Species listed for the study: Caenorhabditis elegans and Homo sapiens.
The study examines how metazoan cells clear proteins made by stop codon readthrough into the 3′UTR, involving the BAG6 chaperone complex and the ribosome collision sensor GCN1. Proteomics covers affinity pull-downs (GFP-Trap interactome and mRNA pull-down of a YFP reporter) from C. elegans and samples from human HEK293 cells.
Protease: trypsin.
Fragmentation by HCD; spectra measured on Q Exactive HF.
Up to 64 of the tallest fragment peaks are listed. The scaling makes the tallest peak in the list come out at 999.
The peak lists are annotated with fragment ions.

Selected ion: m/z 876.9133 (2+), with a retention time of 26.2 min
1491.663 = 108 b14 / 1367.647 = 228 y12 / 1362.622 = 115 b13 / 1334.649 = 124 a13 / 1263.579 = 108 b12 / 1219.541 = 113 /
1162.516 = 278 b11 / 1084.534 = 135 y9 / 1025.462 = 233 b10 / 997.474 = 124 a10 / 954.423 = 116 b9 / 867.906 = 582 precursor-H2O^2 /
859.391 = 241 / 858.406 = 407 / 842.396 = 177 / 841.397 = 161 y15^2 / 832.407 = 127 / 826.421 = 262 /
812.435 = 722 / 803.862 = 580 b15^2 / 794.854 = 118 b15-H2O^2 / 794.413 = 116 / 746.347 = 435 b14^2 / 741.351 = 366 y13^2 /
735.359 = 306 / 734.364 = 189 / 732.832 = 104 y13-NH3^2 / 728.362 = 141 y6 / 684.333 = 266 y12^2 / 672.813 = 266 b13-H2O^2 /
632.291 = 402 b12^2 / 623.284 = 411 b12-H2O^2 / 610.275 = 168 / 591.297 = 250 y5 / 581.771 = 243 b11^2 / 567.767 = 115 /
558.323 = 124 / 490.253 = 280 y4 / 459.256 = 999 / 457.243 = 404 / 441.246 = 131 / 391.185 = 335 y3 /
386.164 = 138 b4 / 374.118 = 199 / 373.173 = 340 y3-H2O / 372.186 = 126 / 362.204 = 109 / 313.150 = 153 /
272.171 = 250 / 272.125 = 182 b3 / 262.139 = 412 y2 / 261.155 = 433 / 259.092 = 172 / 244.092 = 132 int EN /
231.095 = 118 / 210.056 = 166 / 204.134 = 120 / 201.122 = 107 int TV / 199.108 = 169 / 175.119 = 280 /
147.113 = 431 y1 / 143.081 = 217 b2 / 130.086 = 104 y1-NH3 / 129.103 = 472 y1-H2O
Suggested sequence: AAENPADREAHTVEDK (confidence 99%)
Calculated mass: 1751.8075 Da
Mass error: +2.6 ppm
Share of listed intensity explained: 57%
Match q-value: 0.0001
Species: Caenorhabditis elegans
Observed mass: 1751.812 Da